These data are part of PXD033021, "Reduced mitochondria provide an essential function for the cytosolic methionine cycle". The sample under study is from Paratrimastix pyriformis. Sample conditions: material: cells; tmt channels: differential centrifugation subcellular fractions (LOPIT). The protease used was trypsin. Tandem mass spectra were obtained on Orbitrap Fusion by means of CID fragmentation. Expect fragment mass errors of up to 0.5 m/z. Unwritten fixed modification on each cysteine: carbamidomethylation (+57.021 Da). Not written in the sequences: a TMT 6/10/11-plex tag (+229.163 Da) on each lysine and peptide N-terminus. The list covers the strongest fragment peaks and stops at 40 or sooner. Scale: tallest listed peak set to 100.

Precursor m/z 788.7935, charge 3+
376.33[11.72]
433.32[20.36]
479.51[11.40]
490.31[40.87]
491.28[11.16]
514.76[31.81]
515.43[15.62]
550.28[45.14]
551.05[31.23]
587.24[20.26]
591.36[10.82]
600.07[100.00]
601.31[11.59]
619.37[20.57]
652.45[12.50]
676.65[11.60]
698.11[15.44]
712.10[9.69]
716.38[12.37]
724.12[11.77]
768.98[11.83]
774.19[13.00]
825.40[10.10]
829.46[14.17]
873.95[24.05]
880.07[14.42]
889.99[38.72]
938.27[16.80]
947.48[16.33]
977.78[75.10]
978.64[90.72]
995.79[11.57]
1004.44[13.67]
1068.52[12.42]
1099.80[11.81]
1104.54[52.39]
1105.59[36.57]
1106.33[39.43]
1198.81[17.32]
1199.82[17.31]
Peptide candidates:
  ELDEILAFLKDENK, 99%
PTMs: only the fixed ones; Chemical formula: C99[13C]12H181N20[15N]3O32; Monoisotopic mass: 2363.3557 Da; Explained intensity: 26%; Bonds covered: 9 of 13; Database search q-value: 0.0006; Cleavage: one end was not made by the enzyme; Residues the ladder does not order: E1-L2, F8-D11
Peak labels: {"y1+": 376.33, "y2+": 490.31, "y3+": 619.37, "y7++": 676.65, "y8++": 712.10, "y10++": 825.40, "y11++": 889.99, "y12++": 947.48, "b3+": 587.24, "b4+": 716.38, "b5+": 829.46, "b11++": 873.95, "b12++ or y12-H2O++": 938.27, "y2+ isotope": 491.28}